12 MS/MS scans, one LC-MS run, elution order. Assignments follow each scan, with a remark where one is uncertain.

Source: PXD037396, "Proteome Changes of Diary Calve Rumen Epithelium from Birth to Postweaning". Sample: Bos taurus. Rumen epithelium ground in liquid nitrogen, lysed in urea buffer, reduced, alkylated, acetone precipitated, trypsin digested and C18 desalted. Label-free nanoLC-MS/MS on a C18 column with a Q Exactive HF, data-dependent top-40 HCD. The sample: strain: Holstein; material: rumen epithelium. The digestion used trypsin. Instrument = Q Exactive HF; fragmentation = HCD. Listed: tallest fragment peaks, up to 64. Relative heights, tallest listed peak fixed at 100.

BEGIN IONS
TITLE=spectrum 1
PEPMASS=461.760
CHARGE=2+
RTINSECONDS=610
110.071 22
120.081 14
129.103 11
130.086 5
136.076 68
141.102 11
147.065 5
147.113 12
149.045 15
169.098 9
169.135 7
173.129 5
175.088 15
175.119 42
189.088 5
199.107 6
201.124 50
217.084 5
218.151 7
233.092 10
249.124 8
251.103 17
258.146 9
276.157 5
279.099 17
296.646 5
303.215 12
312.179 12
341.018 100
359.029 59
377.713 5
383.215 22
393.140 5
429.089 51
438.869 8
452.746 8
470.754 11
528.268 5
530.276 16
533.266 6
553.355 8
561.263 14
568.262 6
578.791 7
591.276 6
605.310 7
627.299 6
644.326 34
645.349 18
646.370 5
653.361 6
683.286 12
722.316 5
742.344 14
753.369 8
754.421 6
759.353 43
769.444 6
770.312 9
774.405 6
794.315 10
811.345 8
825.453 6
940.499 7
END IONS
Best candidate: PATHNALAK
Chance of being right: 0.75
Alternative assignments: none in contention
Precursor neutral mass: 921.505 Da
Fragment matches: 201.124 is y2-NH3; 110.071 is H immonium; 147.113 is y1; 141.102 is a2; 129.103 is y1-H2O; 169.098 is b2; 452.746 is p-H2O^2; 218.151 is y2; 754.421 is y7; 653.361 is y6; 825.453 is y8; 130.086 is y1-NH3; 296.646 is b6^2; 377.713 is y7^2

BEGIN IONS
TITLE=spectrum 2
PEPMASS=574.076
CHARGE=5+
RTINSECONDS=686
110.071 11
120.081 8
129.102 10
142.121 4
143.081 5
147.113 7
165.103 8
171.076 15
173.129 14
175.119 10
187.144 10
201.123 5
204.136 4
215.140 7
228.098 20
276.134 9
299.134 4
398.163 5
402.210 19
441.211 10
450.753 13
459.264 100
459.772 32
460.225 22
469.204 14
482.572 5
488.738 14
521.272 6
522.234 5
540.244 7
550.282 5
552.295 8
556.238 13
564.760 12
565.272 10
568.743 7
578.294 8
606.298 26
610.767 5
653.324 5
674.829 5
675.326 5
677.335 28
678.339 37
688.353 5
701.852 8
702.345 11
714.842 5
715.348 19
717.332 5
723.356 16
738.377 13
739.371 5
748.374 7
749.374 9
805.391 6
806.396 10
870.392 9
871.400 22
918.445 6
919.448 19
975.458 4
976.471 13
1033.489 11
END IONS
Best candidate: LTVASHEEMHNTAPPGQGHR[Deamidated]HGPGYGK
Chance of being right: 0.35
Alternative assignments: none in contention
Precursor neutral mass: 2865.344 Da
Fragment matches: 715.348 is y7; 723.356 is y14^2; 738.377 is b7; 110.071 is H immonium; 129.102 is y1-H2O; 187.144 is a2; 578.294 is y6; 215.140 is b2; 147.113 is y1; 521.272 is y5; 675.326 is y13^2+i; 482.572 is y14^3; 714.842 is y14-NH3^2; 674.829 is y13^2; 204.136 is y2

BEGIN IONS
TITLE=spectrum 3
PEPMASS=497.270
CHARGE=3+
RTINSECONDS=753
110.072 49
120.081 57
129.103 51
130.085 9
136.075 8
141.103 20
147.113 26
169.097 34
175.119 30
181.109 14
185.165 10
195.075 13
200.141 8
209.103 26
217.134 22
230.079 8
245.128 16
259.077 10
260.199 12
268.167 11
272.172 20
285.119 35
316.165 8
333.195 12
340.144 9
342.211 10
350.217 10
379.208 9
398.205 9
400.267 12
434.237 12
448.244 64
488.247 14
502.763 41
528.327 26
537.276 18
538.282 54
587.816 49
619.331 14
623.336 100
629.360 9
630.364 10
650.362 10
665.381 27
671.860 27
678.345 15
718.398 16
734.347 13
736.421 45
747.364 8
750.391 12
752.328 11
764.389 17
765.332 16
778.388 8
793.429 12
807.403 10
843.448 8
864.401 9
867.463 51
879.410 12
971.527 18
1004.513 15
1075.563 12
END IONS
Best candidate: FPAVAHMAHQKPR
Chance of being right: 0.99
Alternative assignments: none in contention
Elemental formula: C67H104N22O15S; Monoisotopic mass: 1488.7772 Da; Species: Bos taurus; Precursor neutral mass: 1488.788 Da; Residues whose order the peaks leave open: none
Fragment matches: 623.336 is b6; 448.244 is y12^3; 120.081 is F immonium; 538.282 is y9^2; 867.463 is y7; 110.072 is H immonium; 587.816 is y10^2; 736.421 is y6; 502.763 is y8^2; 169.097 is int. PA; 175.119 is y1; 665.381 is y5; 671.860 is y12^2; 528.327 is y4; 209.103 is int. AH; 217.134 is a2; 272.172 is y2; 141.103 is int. PA-CO; 245.128 is b2; 1004.513 is y8; 181.109 is int. AH-CO; 400.267 is y3; 434.237 is y7^2; 333.195 is y5^2; 1075.563 is y9; 268.167 is int. PAV; 807.403 is b8-H2O; 379.208 is int. AVAH; 340.144 is int. AHM; 316.165 is b3

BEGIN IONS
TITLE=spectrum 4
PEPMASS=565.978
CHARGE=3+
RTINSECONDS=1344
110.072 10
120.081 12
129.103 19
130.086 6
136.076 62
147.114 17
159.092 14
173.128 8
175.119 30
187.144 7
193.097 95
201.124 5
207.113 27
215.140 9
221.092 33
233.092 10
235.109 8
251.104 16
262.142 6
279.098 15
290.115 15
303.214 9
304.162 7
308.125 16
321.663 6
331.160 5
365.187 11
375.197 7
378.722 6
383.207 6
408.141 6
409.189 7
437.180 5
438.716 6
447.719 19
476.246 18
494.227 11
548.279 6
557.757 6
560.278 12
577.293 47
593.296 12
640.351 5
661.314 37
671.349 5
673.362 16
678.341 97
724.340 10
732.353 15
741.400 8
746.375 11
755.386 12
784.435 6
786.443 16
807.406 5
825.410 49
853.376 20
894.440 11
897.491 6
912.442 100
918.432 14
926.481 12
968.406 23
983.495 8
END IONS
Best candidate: KLVEDALGQTSHQLR via the M+1 peak
Chance of being right: 0.60
Alternative assignments: none in contention
Precursor neutral mass: 1694.912 Da (M+1 peak)
Fragment matches: 175.119 is y1; 926.481 is y8; 110.072 is H immonium; 741.400 is y6; 640.351 is y5

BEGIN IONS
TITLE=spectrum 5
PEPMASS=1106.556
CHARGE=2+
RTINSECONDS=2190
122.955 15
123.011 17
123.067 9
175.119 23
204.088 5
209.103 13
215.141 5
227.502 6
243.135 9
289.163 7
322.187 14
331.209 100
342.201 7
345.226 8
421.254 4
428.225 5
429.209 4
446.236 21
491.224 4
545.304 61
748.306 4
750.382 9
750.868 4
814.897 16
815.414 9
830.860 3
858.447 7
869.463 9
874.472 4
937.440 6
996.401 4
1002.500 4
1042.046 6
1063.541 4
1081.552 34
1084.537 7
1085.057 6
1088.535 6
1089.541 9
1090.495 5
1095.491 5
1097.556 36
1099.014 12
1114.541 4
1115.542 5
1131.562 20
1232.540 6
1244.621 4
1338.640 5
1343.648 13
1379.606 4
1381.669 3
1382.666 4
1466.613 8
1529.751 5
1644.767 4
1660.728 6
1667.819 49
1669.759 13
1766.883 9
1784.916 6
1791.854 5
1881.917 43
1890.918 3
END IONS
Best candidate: EIVIEERPDQELTDVN[Deamidated]GVR
Chance of being right: 0.99
Alternative assignments: none in contention
Elemental formula: C93H154N26O36; Monoisotopic mass: 2211.1019 Da; Species: Bos taurus; Precursor neutral mass: 2211.097 Da; Residues whose order the peaks leave open: I4-E5, P8-D9, Q10-E11, L12-D14, G17-V18
Fragment matches: 331.209 is y3; 545.304 is y5; 1667.819 is b14; 1881.917 is b16; 1097.556 is p-H2O^2; 1081.552 is b9; 175.119 is y1; 446.236 is y4; 1131.562 is y10; 814.897 is y14^2; 1343.648 is y12; 750.382 is y13^2; 869.463 is b7; 1766.883 is b15; 243.135 is b2; 342.201 is b3; 1042.046 is y18^2; 215.141 is a2; 428.225 is y4-H2O; 1338.640 is b11; 1115.542 is y10-NH3+i; 874.472 is y8; 429.209 is y4-NH3; 1114.541 is y10-NH3; 1063.541 is b9-H2O

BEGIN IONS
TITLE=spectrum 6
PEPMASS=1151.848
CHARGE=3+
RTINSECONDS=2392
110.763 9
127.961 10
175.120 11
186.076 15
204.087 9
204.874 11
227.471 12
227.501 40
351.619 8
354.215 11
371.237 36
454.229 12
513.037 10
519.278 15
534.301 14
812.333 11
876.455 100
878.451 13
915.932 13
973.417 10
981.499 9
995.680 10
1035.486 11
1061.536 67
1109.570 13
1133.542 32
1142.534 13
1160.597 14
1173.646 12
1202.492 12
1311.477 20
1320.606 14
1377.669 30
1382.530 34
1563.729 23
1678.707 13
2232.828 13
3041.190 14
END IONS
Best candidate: GSQFGC[Carbamidomethyl]C[Carbamidomethyl]YDHVAPAAGPLGEGC[Carbamidomethyl]VGQPSSAYPVR via the M+2 peak
Chance of being right: 0.90
Alternative assignments: none in contention
Elemental formula: C147H219N43O48S3; Monoisotopic mass: 3450.5180 Da; Species: Bos taurus; Precursor neutral mass: 3452.522 Da (M+2 peak); Residues whose order the peaks leave open: G1-V11, P13-A15, P17-L18, G21-C22, G24-Q25, P26-A29, P31-V32
Fragment matches: 876.455 is y8; 1061.536 is y10; 371.237 is y3; 1382.530 is b12; 1377.669 is y13; 1563.729 is y15; 1311.477 is b11; 1160.597 is y11; 534.301 is y4; 915.932 is y18^2; 1678.707 is b16; 454.229 is int. PLGEG; 354.215 is y3-NH3; 175.120 is y1; 973.417 is b19^2

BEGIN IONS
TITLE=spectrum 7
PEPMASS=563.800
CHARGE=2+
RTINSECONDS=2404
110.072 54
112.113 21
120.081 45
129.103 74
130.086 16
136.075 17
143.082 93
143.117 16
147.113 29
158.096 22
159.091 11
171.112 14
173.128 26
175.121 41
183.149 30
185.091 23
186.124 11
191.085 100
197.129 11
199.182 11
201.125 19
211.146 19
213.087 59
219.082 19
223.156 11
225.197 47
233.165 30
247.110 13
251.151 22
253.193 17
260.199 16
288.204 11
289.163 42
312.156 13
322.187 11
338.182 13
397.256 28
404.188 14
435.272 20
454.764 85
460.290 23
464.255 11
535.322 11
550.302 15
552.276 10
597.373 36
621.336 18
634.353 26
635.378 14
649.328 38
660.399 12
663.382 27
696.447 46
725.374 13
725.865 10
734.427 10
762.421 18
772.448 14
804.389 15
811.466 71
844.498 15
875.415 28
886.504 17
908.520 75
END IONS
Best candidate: SMPDVSLHLK
Chance of being right: 0.99
Alternative assignments: none in contention
Elemental formula: C49H83N13O15S; Monoisotopic mass: 1125.5852 Da; Species: Bos taurus; Precursor neutral mass: 1125.585 Da; Residues whose order the peaks leave open: S1-M2, S6-L7
Fragment matches: 191.085 is a2; 454.764 is y8^2; 908.520 is y8; 129.103 is y1-H2O; 811.466 is y7; 110.072 is H immonium; 696.447 is y6; 649.328 is int. PDVSLH; 597.373 is y5; 147.113 is y1; 397.256 is y3; 219.082 is b2; 260.199 is y2; 130.086 is y1-NH3; 312.156 is int. PDV; 338.182 is int. SLH

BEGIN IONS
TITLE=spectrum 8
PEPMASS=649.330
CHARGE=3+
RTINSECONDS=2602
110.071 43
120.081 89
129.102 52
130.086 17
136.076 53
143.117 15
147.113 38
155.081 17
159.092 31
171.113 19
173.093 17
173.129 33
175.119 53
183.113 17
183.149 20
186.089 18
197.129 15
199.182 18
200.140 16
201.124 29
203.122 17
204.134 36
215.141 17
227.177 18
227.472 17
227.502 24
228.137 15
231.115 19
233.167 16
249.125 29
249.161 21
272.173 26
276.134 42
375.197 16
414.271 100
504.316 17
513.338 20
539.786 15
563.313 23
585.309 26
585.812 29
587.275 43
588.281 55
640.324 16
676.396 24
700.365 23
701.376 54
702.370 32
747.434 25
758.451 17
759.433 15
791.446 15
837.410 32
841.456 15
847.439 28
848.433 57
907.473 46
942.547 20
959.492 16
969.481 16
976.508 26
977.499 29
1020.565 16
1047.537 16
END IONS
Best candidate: VAQHLC[Carbamidomethyl]QMGQFMVPLGK via the M+2 peak
Chance of being right: 0.85
Alternative assignments: none in contention
Elemental formula: C85H138N24O22S3; Monoisotopic mass: 1942.9580 Da; Species: Bos taurus; Precursor neutral mass: 1944.968 Da (M+2 peak); Residues whose order the peaks leave open: V1-A2, Q3-Q7, M8-Q10, F11-M12, P14-L15
Fragment matches: 414.271 is y4; 120.081 is F immonium; 129.102 is y1-H2O; 110.071 is H immonium; 147.113 is y1; 204.134 is y2; 837.410 is b7; 513.338 is y5; 171.113 is b2; 130.086 is y1-NH3; 959.492 is y9-NH3; 143.117 is a2; 791.446 is y7

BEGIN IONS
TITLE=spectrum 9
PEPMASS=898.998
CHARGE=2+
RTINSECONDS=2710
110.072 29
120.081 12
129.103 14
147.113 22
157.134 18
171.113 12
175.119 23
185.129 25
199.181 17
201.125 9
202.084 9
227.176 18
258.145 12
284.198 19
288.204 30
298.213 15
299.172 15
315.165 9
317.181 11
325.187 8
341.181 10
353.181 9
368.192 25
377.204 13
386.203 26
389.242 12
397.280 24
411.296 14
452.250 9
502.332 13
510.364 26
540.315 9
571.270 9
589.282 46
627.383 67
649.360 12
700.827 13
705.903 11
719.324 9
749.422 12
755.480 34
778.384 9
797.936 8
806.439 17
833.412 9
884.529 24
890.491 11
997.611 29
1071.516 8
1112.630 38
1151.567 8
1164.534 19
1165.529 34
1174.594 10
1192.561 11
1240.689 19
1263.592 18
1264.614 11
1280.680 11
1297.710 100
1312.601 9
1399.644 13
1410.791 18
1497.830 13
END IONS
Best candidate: ALNSLGQDLEKPLELR via the M+1 peak
Chance of being right: 0.99
Alternative assignments: none in contention
Elemental formula: C78H134N22O26; Monoisotopic mass: 1794.9840 Da; Species: Bos taurus; Precursor neutral mass: 1795.981 Da (M+1 peak); Residues whose order the peaks leave open: A1-L2, P12-E14
Fragment matches: 1297.710 is y11; 627.383 is y5; 1112.630 is y9; 755.480 is y6; 288.204 is y2; 997.611 is y8; 386.203 is b4; 185.129 is b2; 368.192 is b4-H2O; 884.529 is y7; 175.119 is y1; 1240.689 is y10; 157.134 is a2; 1410.791 is y12; 806.439 is y14^2; 299.172 is b3; 1497.830 is y13; 258.145 is int. EK; 649.360 is y11^2; 171.113 is int. LG; 749.422 is y13^2; 1280.680 is y11-NH3; 705.903 is y12^2; 315.165 is int. LNS; 202.084 is int. NS; 201.125 is int. SL; 797.936 is y14-NH3^2

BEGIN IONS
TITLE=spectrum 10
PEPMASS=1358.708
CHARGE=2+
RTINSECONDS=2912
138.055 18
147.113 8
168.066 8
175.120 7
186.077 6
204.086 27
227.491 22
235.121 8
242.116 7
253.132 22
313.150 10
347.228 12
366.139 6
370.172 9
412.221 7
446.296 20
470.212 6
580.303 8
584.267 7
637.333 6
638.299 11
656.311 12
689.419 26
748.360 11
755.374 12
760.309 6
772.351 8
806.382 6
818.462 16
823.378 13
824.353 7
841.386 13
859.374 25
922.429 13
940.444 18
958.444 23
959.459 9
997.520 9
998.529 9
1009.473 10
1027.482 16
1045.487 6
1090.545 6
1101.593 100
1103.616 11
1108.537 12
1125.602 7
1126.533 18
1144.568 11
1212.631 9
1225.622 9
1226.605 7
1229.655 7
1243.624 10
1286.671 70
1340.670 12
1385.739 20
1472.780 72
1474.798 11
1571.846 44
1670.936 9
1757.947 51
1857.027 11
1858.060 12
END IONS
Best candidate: VSSTDGPSQVSVVSVGQPWEGSVVTVK via the M+1 peak
Chance of being right: 0.99
Alternative assignments: none in contention
Elemental formula: C118H191N31O42; Monoisotopic mass: 2714.3763 Da; Species: Bos taurus; Precursor neutral mass: 2715.401 Da (M+1 peak); Residues whose order the peaks leave open: V1-Q9, P18-W19, G21-V23, T25-V26
Fragment matches: 1101.593 is y10; 1472.780 is y14; 1286.671 is y12; 1757.947 is y17; 1571.846 is y15; 689.419 is y7; 859.374 is b9; 958.444 is b10; 446.296 is y4; 1385.739 is y13; 1126.533 is b12-H2O; 940.444 is b10-H2O; 1027.482 is b11-H2O; 818.462 is y8; 347.228 is y3; 1144.568 is b12; 1857.027 is y18; 313.150 is int. PSQ; 1243.624 is b13; 1212.631 is y11-NH3; 1225.622 is b13-H2O; 370.172 is int. GPSQ; 1670.936 is y16; 147.113 is y1; 1226.605 is b13-NH3; 412.221 is int. PSQV; 242.116 is int. GPS; 1229.655 is y11; 1045.487 is b11

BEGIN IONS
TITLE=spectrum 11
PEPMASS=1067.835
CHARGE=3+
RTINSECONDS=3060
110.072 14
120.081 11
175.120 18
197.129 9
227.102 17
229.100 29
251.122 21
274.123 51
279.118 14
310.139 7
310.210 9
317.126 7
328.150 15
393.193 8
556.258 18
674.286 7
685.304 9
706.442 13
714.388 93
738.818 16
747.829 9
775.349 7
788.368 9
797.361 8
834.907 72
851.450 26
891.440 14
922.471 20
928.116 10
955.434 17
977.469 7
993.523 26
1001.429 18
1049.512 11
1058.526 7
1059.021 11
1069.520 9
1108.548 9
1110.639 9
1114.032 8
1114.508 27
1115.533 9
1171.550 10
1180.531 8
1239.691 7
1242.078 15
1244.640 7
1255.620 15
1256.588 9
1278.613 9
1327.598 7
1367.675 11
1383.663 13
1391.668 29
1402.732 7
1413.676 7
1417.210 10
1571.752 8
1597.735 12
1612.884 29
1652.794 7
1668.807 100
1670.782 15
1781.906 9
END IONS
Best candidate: unidentified
Precursor neutral mass: 3200.483 Da

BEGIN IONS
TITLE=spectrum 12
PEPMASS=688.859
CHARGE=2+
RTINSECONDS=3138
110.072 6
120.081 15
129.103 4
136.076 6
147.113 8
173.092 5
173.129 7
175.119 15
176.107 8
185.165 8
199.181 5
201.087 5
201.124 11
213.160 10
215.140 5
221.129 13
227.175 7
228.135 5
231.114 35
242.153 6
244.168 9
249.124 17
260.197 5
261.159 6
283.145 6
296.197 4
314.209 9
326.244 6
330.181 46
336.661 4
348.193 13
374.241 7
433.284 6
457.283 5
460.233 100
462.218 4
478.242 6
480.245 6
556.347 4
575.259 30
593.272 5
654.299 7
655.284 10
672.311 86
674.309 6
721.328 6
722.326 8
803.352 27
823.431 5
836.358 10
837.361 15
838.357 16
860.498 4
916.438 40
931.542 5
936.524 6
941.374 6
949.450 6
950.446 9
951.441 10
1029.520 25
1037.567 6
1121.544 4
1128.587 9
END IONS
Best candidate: FTVLLMPN[Deamidated]GPMR
Chance of being right: 0.99
Alternative assignments: none in contention
Elemental formula: C62H101N15O16S2; Monoisotopic mass: 1375.6992 Da; Species: Bos taurus; Precursor neutral mass: 1375.703 Da; Residues whose order the peaks leave open: F1-T2, G9-M11
Fragment matches: 460.233 is y4; 672.311 is y6; 330.181 is b3-H2O; 916.438 is y8; 231.114 is b2-H2O; 575.259 is y5; 803.352 is y7; 1029.520 is y9; 249.124 is b2; 120.081 is F immonium; 175.119 is y1; 221.129 is a2; 348.193 is b3; 201.124 is int. TV; 213.160 is int. VL; 655.284 is y6-NH3; 1128.587 is y10; 314.209 is int. TVL; 185.165 is int. VL-CO; 173.129 is int. TV-CO; 227.175 is int. LL; 326.244 is int. VLL; 199.181 is int. LL-CO; 457.283 is int. VLLM; 556.347 is b5-H2O; 336.661 is y6^2; 296.197 is int. TVL-H2O